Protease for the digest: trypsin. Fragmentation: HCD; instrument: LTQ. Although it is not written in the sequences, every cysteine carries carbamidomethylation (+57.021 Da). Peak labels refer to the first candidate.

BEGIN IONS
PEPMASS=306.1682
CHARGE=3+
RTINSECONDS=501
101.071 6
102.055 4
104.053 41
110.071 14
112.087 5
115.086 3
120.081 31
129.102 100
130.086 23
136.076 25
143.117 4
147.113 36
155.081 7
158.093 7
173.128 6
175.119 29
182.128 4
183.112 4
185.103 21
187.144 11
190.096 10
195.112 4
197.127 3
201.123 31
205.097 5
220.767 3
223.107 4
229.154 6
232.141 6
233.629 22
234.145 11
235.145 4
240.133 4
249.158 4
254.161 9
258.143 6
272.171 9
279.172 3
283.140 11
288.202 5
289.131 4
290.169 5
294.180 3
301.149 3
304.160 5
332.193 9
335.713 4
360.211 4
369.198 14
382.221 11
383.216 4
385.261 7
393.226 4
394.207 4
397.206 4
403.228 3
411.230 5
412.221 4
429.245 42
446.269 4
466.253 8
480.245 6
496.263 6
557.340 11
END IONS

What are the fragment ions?
147.113 -> y1 +K, 332.193 -> y3 +GQ, 429.245 -> y4 +P, 557.340 -> y5 +K, 279.172 -> y5 2+, 335.713 -> y6 2+ +L, 393.226 -> y7 2+ +D, 129.102 -> y1-H2O, 130.086 -> y1-NH3, 258.143 -> y2-NH3, 412.221 -> y4-NH3, 283.140 -> int. PGQ, 101.071 -> Q immonium, 104.053 -> M immonium

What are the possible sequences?
MDLKPGQK - high, 99%

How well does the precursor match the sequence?
The error is -2.2 ppm relative to the theoretical m/z of 306.1689.

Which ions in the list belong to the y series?
y1, y3, y4, y5, y6 and y7.